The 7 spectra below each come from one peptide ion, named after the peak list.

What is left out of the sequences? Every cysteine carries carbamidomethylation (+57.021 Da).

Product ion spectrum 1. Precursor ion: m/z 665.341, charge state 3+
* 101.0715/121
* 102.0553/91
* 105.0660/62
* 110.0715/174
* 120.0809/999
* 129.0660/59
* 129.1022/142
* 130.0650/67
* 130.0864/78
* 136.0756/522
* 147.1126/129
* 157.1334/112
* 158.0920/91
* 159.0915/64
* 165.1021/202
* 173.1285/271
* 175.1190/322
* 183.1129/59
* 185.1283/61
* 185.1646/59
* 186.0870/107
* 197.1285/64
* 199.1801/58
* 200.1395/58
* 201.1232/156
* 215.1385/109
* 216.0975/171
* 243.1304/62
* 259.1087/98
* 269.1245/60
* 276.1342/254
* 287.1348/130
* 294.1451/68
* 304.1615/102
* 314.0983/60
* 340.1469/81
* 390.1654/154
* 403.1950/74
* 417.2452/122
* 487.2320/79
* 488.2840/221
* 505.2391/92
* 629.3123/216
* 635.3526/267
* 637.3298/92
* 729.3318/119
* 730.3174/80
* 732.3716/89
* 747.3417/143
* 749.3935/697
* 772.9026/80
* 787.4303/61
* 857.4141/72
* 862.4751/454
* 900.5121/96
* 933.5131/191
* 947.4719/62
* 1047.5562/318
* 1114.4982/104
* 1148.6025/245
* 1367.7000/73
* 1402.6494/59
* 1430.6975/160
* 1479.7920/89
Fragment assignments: 175.1190 (y1 +R) | 304.1615 (y2 +E) | 417.2452 (y3 +I) | 488.2840 (y4 +A) | 635.3526 (y5 +F) | 749.3935 (y6 +N) | 862.4751 (y7 +L) | 933.5131 (y8 +A) | 1047.5562 (y9 +N) | 1148.6025 (y10 +T) | 276.1342 (b2 +FQ) | 747.3417 (b7) | 158.0920 (y1-NH3) | 287.1348 (y2-NH3) | 732.3716 (y6-NH3) | 259.1087 (b2-NH3) | 729.3318 (b7-H2O) | 730.3174 (b7-NH3) | 129.0660 (AG internal) | 157.1334 (AL-CO internal) | 173.1285 (VT-CO internal) | 183.1129 (VT-H2O internal) | 185.1283 (AL internal) | 186.0870 (NA internal) | 201.1232 (VT internal) | 216.0975 (TN internal) | 101.0715 (imm. Q) | 102.0553 (imm. E) | 120.0809 (imm. F)
Plausible peptides:
1. FQNAGTQVTNALNFAIER (near certain)
Elemental formula: C87H136N26O28
Stretches of unproven order: F1-Q2, N3-Q7

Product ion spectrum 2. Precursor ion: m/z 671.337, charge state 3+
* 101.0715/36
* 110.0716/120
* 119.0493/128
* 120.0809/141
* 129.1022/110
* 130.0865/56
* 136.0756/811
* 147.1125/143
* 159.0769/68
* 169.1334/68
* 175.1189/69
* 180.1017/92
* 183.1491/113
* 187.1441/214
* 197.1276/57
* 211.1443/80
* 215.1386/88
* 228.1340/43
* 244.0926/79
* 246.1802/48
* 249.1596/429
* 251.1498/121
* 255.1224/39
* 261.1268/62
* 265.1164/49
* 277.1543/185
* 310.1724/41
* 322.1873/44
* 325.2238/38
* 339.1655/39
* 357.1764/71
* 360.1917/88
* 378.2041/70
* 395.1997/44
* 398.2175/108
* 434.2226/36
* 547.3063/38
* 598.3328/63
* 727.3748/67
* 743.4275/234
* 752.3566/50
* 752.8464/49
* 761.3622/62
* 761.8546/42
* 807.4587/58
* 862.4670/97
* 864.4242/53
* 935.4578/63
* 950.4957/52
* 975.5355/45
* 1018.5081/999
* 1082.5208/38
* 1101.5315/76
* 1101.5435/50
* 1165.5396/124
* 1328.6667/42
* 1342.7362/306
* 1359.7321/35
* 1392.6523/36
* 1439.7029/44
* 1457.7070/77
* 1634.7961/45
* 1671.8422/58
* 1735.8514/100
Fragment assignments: 175.1189 (y1 +R) | 322.1873 (y2 +F) | 598.3328 (y4 +YI) | 727.3748 (y5 +E) | 864.4242 (y6 +H) | 1018.5081 (y8 +PG) | 1165.5396 (y9 +M[+15.9949]) | 761.3622 (y12++ +ENL) | 1634.7961 (y13 +I) | 1735.8514 (y14 +T) | 277.1543 (b2 +LY) | 378.2041 (b3 +T) | 1101.5435 (y9-CH4SO) | 1328.6667 (y11-CH4SO) | 1457.7070 (y12-CH4SO) | 752.3566 (y12-H2O++) | 752.8464 (y12-NH3++) | 1671.8422 (y14-CH4SO) | 360.1917 (b3-H2O) | 249.1596 (a2) | 187.1441 (TI-CO internal) | 197.1276 (TI-H2O internal) | 215.1386 (TI internal) | 228.1340 (NL internal) | 244.0926 (EN internal) | 261.1268 (LM[+15.9949] internal) | 265.1164 (YT internal) | 339.1655 (IEN-H2O internal) | 357.1764 (IEN internal) | 110.0716 (imm. H) | 120.0809 (imm. F) | 136.0756 (imm. Y)
Plausible peptides:
1. LYTIENLM[+15.9949]PGHEYIFR (near certain)
Elemental formula: C93H138N22O26S
Stretches of unproven order: L1-Y2, E5-L7, P9-G10, Y13-I14

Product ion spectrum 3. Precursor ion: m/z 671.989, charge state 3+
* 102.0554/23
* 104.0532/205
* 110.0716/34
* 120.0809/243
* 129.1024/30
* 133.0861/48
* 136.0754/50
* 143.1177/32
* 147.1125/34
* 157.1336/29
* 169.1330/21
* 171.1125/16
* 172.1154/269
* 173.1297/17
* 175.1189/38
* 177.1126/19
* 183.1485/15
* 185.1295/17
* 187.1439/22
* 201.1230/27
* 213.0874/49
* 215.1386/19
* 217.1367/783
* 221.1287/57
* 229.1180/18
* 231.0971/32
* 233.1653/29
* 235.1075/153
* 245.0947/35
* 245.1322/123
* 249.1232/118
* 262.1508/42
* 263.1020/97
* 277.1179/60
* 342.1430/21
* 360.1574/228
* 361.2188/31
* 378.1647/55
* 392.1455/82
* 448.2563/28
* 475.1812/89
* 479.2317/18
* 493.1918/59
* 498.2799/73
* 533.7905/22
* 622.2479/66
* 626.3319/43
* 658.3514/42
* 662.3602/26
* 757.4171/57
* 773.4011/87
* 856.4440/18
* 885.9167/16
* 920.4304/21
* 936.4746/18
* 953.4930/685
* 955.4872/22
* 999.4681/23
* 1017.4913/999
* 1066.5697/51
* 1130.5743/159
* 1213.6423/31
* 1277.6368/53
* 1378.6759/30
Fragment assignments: 175.1189 (y1 +R) | 262.1508 (y2 +S) | 361.2188 (y3 +V) | 498.2799 (y4 +H) | 626.3319 (y5 +Q) | 773.4011 (y6 +F) | 920.4304 (y7 +M[+15.9949]) | 1017.4913 (y8 +P) | 1130.5743 (y9 +L) | 1277.6368 (y10 +F) | 1378.6759 (y11 +T) | 245.1322 (b2 +MI) | 360.1574 (b3 +D) | 856.4440 (y7-CH4SO) | 953.4930 (y8-CH4SO) | 999.4681 (y8-H2O) | 1066.5697 (y9-CH4SO) | 1213.6423 (y10-CH4SO) | 342.1430 (b3-H2O) | 217.1367 (a2) | 201.1230 (ID-CO internal) | 213.0874 (ET-H2O internal) | 221.1287 (TF-CO internal) | 229.1180 (ID internal) | 231.0971 (ET internal) | 235.1075 (DF-CO internal) | 245.0947 (PM[+15.9949] internal) | 249.1232 (TF internal) | 263.1020 (DF internal) | 277.1179 (FE internal) | 378.1647 (FET internal) | 392.1455 (DFE internal) | 493.1918 (DFET internal) | 102.0554 (imm. E) | 104.0532 (imm. M) | 110.0716 (imm. H) | 120.0809 (imm. F)
Plausible peptides:
1. MIDFETFLPM[+15.9949]FQHVSR (near certain)
Elemental formula: C92H136N22O25S2
Stretches of unproven order: M1-I2, F4-E5

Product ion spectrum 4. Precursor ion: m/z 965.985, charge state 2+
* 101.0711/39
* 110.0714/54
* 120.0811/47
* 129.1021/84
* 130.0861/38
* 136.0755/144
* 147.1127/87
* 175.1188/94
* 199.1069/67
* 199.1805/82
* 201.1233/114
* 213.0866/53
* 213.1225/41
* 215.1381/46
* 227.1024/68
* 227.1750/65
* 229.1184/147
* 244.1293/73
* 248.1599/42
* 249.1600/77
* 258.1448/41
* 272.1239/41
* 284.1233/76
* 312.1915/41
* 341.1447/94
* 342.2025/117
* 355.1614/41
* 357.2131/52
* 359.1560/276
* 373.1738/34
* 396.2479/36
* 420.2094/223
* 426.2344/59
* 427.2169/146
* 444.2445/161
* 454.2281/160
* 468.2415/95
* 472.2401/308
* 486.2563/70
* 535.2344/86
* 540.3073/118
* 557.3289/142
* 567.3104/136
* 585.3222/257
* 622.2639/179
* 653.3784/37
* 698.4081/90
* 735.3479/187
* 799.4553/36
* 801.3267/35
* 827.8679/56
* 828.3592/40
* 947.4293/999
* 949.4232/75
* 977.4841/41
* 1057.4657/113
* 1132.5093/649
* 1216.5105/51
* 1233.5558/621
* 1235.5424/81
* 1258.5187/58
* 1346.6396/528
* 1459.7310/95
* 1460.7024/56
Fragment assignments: 147.1127 (y1 +K) | 420.2094 (y4 +SGE) | 535.2344 (y5 +D) | 622.2639 (y6 +S) | 735.3479 (y7 +L) | 947.4293 (y9 +PD) | 1132.5093 (y11 +GQ) | 1233.5558 (y12 +T) | 1346.6396 (y13 +L) | 1459.7310 (y14 +L) | 244.1293 (b3 +SGV) | 359.1560 (b4 +D) | 472.2401 (b5 +L) | 585.3222 (b6 +L) | 698.4081 (b7 +L) | 799.4553 (b8 +T) | 129.1021 (y1-H2O) | 130.0861 (y1-NH3) | 258.1448 (y2-H2O) | 341.1447 (b4-H2O) | 454.2281 (b5-H2O) | 567.3104 (b6-H2O) | 444.2445 (a5) | 557.3289 (a6) | 199.1805 (LL-CO internal) | 201.1233 (LS internal) | 213.0866 (PD internal) | 215.1381 (LT internal) | 227.1750 (LL internal) | 229.1184 (DL internal) | 272.1239 (GVD internal) | 342.2025 (DLL internal) | 101.0711 (imm. Q)
Plausible peptides:
1. SGVDLLLTGQPDLSDSGEK (near certain)
Elemental formula: C81H135N21O33
Stretches of unproven order: S1-V3, G9-Q10, P11-D12, S16-E18

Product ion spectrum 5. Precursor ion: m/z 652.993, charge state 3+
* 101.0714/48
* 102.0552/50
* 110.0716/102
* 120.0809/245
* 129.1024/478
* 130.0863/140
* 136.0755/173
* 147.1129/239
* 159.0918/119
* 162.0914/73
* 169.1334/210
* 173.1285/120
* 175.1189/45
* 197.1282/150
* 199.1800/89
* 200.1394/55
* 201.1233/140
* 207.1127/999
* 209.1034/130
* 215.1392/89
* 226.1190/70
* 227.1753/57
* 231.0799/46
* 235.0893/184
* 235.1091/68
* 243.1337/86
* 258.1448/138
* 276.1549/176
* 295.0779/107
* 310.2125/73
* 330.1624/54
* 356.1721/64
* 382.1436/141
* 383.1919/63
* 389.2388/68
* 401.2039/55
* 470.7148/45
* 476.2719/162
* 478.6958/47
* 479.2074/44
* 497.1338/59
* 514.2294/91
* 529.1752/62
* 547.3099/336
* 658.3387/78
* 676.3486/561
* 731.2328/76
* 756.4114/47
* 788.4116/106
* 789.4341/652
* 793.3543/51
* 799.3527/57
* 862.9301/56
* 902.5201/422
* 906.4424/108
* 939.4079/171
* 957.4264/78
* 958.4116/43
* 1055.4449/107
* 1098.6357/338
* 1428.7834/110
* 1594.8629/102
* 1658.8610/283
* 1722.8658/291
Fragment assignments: 147.1129 (y1 +K) | 276.1549 (y2 +E) | 389.2388 (y3 +L) | 476.2719 (y4 +S) | 547.3099 (y5 +A) | 676.3486 (y6 +E) | 789.4341 (y7 +L) | 902.5201 (y8 +L) | 1098.6357 (y10 +PV) | 1428.7834 (y13 +SDK) | 788.4116 (y14++ +M[+15.9949]) | 1722.8658 (y15 +M[+15.9949]) | 235.1091 (b2 +SF) | 382.1436 (b3 +M[+15.9949]) | 529.1752 (b4 +M[+15.9949]) | 731.2328 (b6 +SD) | 478.6958 (b8++ +KP) | 1055.4449 (b9 +V) | 129.1024 (y1-H2O) | 130.0863 (y1-NH3) | 258.1448 (y2-H2O) | 658.3387 (y6-H2O) | 330.1624 (y6-NH3++) | 1658.8610 (y15-CH4SO) | 207.1127 (a2) | 169.1334 (PV-CO internal) | 173.1285 (SL-CO internal) | 197.1282 (PV internal) | 199.1800 (LL-CO internal) | 201.1233 (SL internal) | 215.1392 (LE-CO internal) | 227.1753 (LL internal) | 243.1337 (LE internal) | 295.0779 (M[+15.9949]M[+15.9949] internal) | 310.2125 (PVL internal) | 401.2039 (LEAS internal) | 497.1338 (M[+15.9949]M[+15.9949]SD internal) | 102.0552 (imm. E) | 120.0809 (imm. F)
Plausible peptides:
1. SFM[+15.9949]M[+15.9949]SDKPVLLEASLEK (near certain)
Elemental formula: C85H141N19O29S2
Stretches of unproven order: S1-F2, S5-D6

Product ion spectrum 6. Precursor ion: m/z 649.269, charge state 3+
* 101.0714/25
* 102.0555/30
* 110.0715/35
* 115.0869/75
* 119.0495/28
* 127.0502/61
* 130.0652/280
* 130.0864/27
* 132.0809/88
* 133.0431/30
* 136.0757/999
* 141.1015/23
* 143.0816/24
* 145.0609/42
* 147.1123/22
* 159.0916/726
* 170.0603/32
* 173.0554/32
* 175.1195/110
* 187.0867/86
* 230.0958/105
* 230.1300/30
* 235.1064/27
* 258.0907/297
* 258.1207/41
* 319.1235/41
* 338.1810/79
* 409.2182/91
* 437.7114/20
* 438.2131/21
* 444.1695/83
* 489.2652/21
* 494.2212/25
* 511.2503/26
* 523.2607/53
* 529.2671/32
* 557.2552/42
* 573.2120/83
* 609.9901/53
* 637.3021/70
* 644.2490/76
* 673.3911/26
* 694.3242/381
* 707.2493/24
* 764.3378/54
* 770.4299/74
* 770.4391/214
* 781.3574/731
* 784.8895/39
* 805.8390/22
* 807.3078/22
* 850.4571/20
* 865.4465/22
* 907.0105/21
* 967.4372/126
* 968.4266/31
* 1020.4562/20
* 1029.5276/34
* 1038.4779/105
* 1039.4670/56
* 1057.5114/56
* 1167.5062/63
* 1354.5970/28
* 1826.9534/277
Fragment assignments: 175.1195 (y1 +R) | 338.1810 (y2 +Y) | 409.2182 (y3 +A) | 523.2607 (y4 +N) | 637.3021 (y5 +N) | 694.3242 (y6 +G) | 781.3574 (y7 +S) | 967.4372 (y8 +W) | 1038.4779 (y9 +A) | 1167.5062 (y10 +E) | 805.8390 (y13++ +PCW) | 173.0554 (b2 +GD) | 764.3378 (y7-NH3) | 1020.4562 (y9-H2O) | 145.0609 (a2) | 230.0958 (PC-CO internal) | 230.1300 (AW-CO internal) | 235.1064 (AY internal) | 258.0907 (PC internal) | 258.1207 (AW internal) | 444.1695 (PCW internal) | 573.2120 (PCWE internal) | 644.2490 (PCWEA internal) | 102.0555 (imm. E) | 133.0431 (imm. C(cam)) | 136.0757 (imm. Y) | 159.0916 (imm. W)
Plausible peptides:
1. GDYPCWEAWSGNNAYR (near certain)
Elemental formula: C86H112N24O27S
Stretches of unproven order: G1-D2, P4-W6

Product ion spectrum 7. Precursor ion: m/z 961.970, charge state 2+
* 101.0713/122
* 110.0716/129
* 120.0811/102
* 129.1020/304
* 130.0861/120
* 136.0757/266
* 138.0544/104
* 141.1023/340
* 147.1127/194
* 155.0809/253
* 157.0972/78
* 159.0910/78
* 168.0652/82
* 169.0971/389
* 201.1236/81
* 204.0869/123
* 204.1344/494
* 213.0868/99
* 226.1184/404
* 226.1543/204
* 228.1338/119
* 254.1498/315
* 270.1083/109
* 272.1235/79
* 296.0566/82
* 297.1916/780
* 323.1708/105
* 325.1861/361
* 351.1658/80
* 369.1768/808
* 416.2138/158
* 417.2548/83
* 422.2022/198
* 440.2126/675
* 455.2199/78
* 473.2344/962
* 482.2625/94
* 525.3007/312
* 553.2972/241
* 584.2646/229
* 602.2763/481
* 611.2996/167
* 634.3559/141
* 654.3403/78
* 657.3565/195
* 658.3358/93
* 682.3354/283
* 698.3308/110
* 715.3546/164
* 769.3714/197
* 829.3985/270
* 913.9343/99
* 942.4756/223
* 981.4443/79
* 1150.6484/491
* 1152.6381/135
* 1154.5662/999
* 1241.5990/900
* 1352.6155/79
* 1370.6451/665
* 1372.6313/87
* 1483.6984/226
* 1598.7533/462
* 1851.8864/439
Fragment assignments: 147.1127 (y1 +K) | 204.1344 (y2 +G) | 416.2138 (y4 +PD) | 473.2344 (y5 +G) | 602.2763 (y6 +E) | 715.3546 (y7 +I) | 829.3985 (y8 +N) | 942.4756 (y9 +L) | 1154.5662 (y11 +PD) | 1241.5990 (y12 +S) | 1370.6451 (y13 +E) | 1598.7533 (y15 +DI) | 1851.8864 (y18 +PGV) | 169.0971 (b2 +AP) | 226.1184 (b3 +G) | 325.1861 (b4 +V) | 440.2126 (b5 +D) | 553.2972 (b6 +I) | 682.3354 (b7 +E) | 769.3714 (b8 +S) | 981.4443 (b10 +PD) | 129.1020 (y1-H2O) | 130.0861 (y1-NH3) | 455.2199 (y5-H2O) | 584.2646 (y6-H2O) | 698.3308 (y7-NH3) | 1352.6155 (y13-H2O) | 422.2022 (b5-H2O) | 141.1023 (a2) | 297.1916 (a4) | 525.3007 (a6) | 654.3403 (a7) | 155.0809 (PG internal) | 157.0972 (GV internal) | 213.0868 (PD internal) | 228.1338 (LN internal) | 254.1498 (PGV internal) | 270.1083 (GPD internal) | 272.1235 (GVD internal) | 369.1768 (PGVD internal) | 482.2625 (PGVDI internal) | 611.2996 (PGVDIE internal)
Plausible peptides:
1. APGVDIESPDLNIEGPDGK (near certain)
Elemental formula: C82H131N21O32
Stretches of unproven order: P9-D10, P16-D17

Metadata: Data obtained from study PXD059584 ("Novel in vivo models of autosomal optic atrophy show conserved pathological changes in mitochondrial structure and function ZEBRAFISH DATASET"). Sample species: Danio rerio. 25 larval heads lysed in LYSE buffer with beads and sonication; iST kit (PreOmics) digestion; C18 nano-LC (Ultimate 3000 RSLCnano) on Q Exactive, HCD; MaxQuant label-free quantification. The digestion used trypsin. Instrument of acquisition: Q Exactive. Peaks come from MaxQuant's processed lists, in which most multiply charged fragments are given as 1+.